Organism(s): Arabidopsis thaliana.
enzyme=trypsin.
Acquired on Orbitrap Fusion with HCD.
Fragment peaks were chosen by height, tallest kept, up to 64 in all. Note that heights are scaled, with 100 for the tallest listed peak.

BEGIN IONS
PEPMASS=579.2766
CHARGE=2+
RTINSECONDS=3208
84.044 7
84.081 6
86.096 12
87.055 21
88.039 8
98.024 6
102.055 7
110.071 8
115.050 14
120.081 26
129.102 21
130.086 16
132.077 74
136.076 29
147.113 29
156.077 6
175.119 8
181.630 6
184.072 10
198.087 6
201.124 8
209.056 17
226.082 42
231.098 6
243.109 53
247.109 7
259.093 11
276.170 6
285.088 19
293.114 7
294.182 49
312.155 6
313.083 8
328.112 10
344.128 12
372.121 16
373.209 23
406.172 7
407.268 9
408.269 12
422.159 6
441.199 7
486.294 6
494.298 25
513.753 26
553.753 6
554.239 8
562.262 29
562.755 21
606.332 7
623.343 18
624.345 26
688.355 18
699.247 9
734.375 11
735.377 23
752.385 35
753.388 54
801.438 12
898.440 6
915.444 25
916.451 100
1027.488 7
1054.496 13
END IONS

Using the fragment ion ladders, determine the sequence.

The neutral mass is 1156.539 Da for the 2+ precursor at m/z 579.2766.

y ions, from the C-terminus, starting at water plus a proton (19.018):
y1 147.113: +128.095 = K
y2 294.182: +147.069 = F
y3 407.268: +113.086 = L/I
y4 494.298: +87.030 = S
y5 623.343: +129.045 = E
y6 752.385: +129.042 = E
y7 915.444: +163.059 = Y
From: last y ion; to: whole peptide (MH+); difference: 242.10 = a gap that may be N + Q (this step gives no order)

b series, read from the N-terminus, starting from a proton (1.007):
b2 243.109: +242.102 = a gap that may be N + Q (this step gives no order)
b3 406.172: +163.063 = Y

The steps fix {242.102}YEESLFK, where a mass stands for residues that they leave open. I and L are not distinguished.

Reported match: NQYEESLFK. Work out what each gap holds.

The gap of 242.102 is NQ, calculated 242.102.
Calculated mass 1156.540 Da; observed 1156.539 Da.

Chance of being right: 0.99
Fragment matches: 243.11 b_2 | 294.18 y_2 | 226.08 b_2-NH3 | 752.39 y_6 | 136.08 imm Y | 147.11 y_1 | 120.08 imm F | 915.44 y_7 | 494.30 y_4 | 129.10 y_1-H2O | 87.06 a_1 | 623.34 y_5 | 130.09 y_1-NH3 | 86.10 imm L/I | 734.38 y_6-H2O | 407.27 y_3 | 84.04 imm E-H2O | 102.06 imm E | 406.17 b_3 | 276.17 y_2-H2O | 422.16 internal YEE | 84.08 imm K-NH3